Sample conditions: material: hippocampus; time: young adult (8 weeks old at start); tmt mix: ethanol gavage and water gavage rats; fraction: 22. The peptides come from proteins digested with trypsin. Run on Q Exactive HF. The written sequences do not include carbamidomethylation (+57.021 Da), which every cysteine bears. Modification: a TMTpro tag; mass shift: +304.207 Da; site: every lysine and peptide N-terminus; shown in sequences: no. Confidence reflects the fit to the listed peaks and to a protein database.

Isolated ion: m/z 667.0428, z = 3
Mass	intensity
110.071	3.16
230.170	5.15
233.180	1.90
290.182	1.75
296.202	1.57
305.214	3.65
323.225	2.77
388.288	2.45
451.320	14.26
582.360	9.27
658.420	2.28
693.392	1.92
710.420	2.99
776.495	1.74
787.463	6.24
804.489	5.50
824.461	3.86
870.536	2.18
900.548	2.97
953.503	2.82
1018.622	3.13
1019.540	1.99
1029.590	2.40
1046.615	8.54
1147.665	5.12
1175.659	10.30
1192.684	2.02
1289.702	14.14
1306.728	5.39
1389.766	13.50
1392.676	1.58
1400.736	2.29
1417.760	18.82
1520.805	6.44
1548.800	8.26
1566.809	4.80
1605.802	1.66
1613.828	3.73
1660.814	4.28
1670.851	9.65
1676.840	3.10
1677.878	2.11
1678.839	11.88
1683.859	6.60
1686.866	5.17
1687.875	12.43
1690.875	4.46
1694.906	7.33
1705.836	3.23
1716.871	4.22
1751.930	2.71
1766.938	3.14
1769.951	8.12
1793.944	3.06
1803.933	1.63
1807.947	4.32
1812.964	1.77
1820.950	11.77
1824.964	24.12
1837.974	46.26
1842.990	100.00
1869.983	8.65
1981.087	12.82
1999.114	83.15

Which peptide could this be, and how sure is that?
TRLELEENQMK
Confidence in the match: confident, 99%

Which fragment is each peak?
- 305.214: intact tag
- 451.320: y1
- 582.360: y2
- 658.420: b3-NH3
- 693.392: y3-NH3
- 710.420: y3
- 776.495: a4
- 787.463: b4-NH3
- 804.489: b4
- 824.461: y4
- 900.548: b5-NH3
- 953.503: y5
- 1018.622: a6
- 1029.590: b6-NH3
- 1046.615: b6
- 1147.665: a7
- 1175.659: b7
- 1289.702: b8
- 1389.766: a9
- 1400.736: b9-NH3
- 1417.760: b9
- 1520.805: a10
- 1548.800: b10
- 1999.114: parent

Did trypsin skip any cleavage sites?
Yes: after R2 (1 in all).

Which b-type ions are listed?
b4, b6, b7, b8, b9 and b10.

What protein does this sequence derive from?
ATP binding cassette subfamily F member 2 (Abcf2, A0A096MIV5), residues 320 to 330; it is shared, with other genes numbering 1.

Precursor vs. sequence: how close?
0.0 ppm, based on a calculated m/z of 667.0428.